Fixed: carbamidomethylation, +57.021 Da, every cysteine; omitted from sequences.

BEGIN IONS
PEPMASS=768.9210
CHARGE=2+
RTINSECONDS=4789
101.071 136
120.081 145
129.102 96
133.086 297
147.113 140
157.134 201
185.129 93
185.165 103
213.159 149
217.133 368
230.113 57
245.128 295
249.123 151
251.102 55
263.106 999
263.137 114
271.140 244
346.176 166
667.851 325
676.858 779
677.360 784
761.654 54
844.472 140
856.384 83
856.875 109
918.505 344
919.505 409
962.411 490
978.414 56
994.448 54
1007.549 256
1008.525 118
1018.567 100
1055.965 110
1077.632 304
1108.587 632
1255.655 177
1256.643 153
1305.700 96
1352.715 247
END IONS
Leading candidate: AIPFTYEQLDVLK, confident, 99%
Formula: C73H113N15O21
Calculated monoisotopic mass: 1535.8235 Da
Precursor mass error: +2.5 ppm
Matched intensity: 45%
Bond coverage: 6 of 12
Observed mass: 1535.827 Da
Cleavage: one end was not made by the enzyme
Ions assigned:
  101.071 Imm-Q
  120.081 Imm-F
  129.102 y1-H2O
  147.113 y1
  157.134 a2
  185.129 b2
  346.176 internal-PFT
  667.851 y11-H2O++
  676.858 y11++
  677.360 y11++ isotope
  844.472 y7
  1007.549 y8
  1108.587 y9
  1255.655 y10
  1352.715 y11

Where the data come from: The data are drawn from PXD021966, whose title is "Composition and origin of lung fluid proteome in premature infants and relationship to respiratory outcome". Taxon: Homo sapiens. Recorded for this sample: material: tracheal aspirate; clinical group: intubated premature infant with lung injury. Peptides were generated by digestion with trypsin. Fragmentation: HCD; instrument: Q Exactive.